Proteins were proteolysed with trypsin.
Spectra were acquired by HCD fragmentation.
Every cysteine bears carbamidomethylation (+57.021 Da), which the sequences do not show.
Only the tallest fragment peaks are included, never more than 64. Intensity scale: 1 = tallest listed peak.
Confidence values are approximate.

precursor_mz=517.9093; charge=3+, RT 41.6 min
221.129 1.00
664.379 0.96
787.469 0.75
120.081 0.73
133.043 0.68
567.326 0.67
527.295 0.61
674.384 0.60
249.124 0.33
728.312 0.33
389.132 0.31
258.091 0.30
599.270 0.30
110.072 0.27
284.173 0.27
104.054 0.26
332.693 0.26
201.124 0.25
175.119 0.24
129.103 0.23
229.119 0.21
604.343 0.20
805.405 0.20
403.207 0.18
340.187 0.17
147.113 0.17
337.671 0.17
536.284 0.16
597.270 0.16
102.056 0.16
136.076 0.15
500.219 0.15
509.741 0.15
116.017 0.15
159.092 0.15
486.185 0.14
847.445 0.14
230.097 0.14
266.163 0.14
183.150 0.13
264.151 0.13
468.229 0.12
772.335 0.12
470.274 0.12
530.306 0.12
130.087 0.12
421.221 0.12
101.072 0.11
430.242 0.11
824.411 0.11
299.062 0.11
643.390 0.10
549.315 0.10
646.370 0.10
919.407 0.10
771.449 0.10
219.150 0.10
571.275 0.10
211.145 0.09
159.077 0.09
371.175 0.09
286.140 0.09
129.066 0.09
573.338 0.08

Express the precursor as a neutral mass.
From (m/z − 1.00728) × 3 we get 1550.706 Da.

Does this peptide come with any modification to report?
No modifications to list.

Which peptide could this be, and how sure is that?
- MPCPLECPPSVHK [99%]

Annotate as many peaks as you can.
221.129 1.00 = ?
664.379 0.96 = y6
787.469 0.75 = ?
120.081 0.73 = ?
133.043 0.68 = immonium C(cam)
567.326 0.67 = y5
527.295 0.61 = ?
674.384 0.60 = ?
249.124 0.33 = ?
728.312 0.33 = b6
389.132 0.31 = b3
258.091 0.30 = ?
599.270 0.30 = b5
110.072 0.27 = immonium H
284.173 0.27 = y2
104.054 0.26 = immonium M
332.693 0.26 = y6++
201.124 0.25 = ?
175.119 0.24 = ?
129.103 0.23 = y1-H2O
229.119 0.21 = ?
604.343 0.20 = ?
805.405 0.20 = ?
403.207 0.18 = ?
340.187 0.17 = int PLE
147.113 0.17 = y1
337.671 0.17 = ?
536.284 0.16 = ?
597.270 0.16 = int PCPLE
102.056 0.16 = immonium E
136.076 0.15 = ?
500.219 0.15 = int CPLE
509.741 0.15 = ?
116.017 0.15 = ?
159.092 0.15 = ?
486.185 0.14 = b4
847.445 0.14 = ?
230.097 0.14 = ?
266.163 0.14 = y2-H2O
183.150 0.13 = ?
264.151 0.13 = ?
468.229 0.12 = y8-H2O++
772.335 0.12 = ?
470.274 0.12 = y4
530.306 0.12 = ?
130.087 0.12 = y1-NH3
421.221 0.12 = int PSVH
101.072 0.11 = ?
430.242 0.11 = ?
824.411 0.11 = y7
299.062 0.11 = ?
643.390 0.10 = ?
549.315 0.10 = y5-H2O
646.370 0.10 = y6-H2O
919.407 0.10 = ?
771.449 0.10 = ?
219.150 0.10 = ?
571.275 0.10 = a5
211.145 0.09 = ?
159.077 0.09 = ?
371.175 0.09 = int CPL
286.140 0.09 = ?
129.066 0.09 = ?
573.338 0.08 = ?

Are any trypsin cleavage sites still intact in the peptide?
Zero.

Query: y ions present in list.
y1, y2, y4, y5, y6 and y7.